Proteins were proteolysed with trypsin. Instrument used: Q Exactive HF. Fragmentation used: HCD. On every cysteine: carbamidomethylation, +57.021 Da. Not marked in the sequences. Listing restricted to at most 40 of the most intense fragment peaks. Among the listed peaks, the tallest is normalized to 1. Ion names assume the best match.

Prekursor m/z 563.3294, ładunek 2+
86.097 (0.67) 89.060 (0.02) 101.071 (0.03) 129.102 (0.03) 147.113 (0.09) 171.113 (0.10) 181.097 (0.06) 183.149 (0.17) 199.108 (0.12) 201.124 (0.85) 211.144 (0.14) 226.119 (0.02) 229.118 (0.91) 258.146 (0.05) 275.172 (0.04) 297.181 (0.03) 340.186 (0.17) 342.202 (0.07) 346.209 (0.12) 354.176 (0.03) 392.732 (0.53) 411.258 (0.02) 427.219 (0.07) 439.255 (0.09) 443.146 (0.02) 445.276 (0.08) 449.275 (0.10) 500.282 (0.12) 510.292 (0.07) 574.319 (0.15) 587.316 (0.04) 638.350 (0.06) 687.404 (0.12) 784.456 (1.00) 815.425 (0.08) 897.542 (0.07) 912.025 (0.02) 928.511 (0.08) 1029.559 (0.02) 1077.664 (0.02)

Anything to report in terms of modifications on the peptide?
No, none to report.

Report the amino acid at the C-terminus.
The residue is lysine (K).

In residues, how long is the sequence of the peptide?
It contains 10 residues.

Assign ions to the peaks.
86.097: immonium L/I
101.071: immonium Q
129.102: y1-H2O
147.113: y1
171.113: int(VA)
183.149: int(LP-CO)
201.124: a2
211.144: int(LP)
229.118: b2
258.146: y2-NH3
275.172: y2
340.186: int(PLE)
342.202: b3
346.209: y3
392.732: y7^2+
411.258: a4
439.255: b4
445.276: y4
449.275: y8^2+
510.292: int(PLEVA)
574.319: y5
638.350: int(PLEVAQ)
687.404: y6
784.456: y7
897.542: y8

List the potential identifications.
DLLPLEVAQK
Match confidence: 99%

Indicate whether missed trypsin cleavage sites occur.
No site was missed.

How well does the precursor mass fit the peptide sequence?
m/z calculated: 563.3293. Resulting error: +0.1 ppm.

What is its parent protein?
ATP phosphoribosyltransferase regulatory subunit (hisZ, P74592), residues 11 to 20.